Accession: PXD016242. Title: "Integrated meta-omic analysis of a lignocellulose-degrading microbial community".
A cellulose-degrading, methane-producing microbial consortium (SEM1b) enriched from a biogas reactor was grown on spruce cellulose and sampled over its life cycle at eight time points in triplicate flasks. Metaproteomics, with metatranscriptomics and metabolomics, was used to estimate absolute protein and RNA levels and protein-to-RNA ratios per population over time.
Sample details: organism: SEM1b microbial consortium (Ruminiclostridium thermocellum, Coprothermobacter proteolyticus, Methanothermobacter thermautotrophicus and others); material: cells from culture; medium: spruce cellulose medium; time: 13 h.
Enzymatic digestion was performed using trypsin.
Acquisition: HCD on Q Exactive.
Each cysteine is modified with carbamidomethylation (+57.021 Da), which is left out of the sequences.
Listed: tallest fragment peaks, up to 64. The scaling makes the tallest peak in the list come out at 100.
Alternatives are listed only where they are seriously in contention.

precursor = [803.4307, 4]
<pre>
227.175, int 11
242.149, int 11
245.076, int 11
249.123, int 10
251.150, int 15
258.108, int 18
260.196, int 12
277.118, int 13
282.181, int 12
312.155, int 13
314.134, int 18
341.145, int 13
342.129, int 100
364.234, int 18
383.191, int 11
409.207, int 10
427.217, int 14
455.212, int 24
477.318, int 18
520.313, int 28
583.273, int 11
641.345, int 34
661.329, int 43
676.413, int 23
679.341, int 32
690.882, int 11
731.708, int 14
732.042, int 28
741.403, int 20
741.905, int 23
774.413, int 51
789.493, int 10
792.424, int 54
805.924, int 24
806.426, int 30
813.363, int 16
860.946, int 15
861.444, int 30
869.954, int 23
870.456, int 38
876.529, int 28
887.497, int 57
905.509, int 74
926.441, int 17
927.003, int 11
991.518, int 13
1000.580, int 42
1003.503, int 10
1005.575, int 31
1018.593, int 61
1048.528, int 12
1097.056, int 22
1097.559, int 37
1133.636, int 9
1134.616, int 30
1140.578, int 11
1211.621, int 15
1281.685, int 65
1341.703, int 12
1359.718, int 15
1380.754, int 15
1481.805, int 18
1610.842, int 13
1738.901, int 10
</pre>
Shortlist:
1) EADIIHILIPDEIQETVFEQ[Deamidated]SIRPYLK, high
Molecular formula: C147H232N34O46 | Calculated mass: 3209.6860 Da | Matched intensity: 87% | Bonds covered: 18 of 26 | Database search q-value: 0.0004 | Protein match: Ketol-acid reductoisomerase (NADP(+)) (ilvC, O27491) | Protein's organism: Methanothermobacter thermautotrophicus | Precursor neutral mass: 3209.694 Da | Residues the ladder does not order: E1-H6, D11-E12, P24-Y25, L26-K27
Annotation: 227.175 [internal II], 242.149 [internal IQ], 245.076 [internal DE], 249.123 [internal FE-CO], 251.150 [internal IH], 258.108 [internal QE], 260.196 [y2], 277.118 [internal FE], 342.129 [internal PDE], 364.234 [internal IIH], 455.212 [internal IPDE], 477.318 [internal IIHI], 520.313 [y4], 583.273 [internal PDEIQ], 641.345 [y10(2+)], 661.329 [b6-H2O], 676.413 [y5], 679.341 [b6], 690.882 [y11(2+)], 731.708 [y18(3+)], 732.042 [y18(3+) M+1], 741.403 [y12(2+)], 741.905 [y12(2+) M+1], 774.413 [b7-H2O], 789.493 [y6], 792.424 [b7], 805.924 [y13(2+)], 806.426 [y13(2+) M+1], 860.946 [y14-H2O(2+)], 861.444 [y14-NH3(2+)], 869.954 [y14(2+)], 870.456 [y14(2+) M+1], 876.529 [y7], 887.497 [b8-H2O], 905.509 [b8], 1000.580 [b9-H2O], 1005.575 [y8], 1018.593 [b9], 1048.528 [y17(2+)], 1097.056 [y18(2+)], 1097.559 [y18(2+) M+1], 1134.616 [y9], 1281.685 [y10], 1341.703 [b12-H2O], 1359.718 [b12], 1380.754 [y11], 1481.805 [y12], 1610.842 [y13], 1738.901 [y14]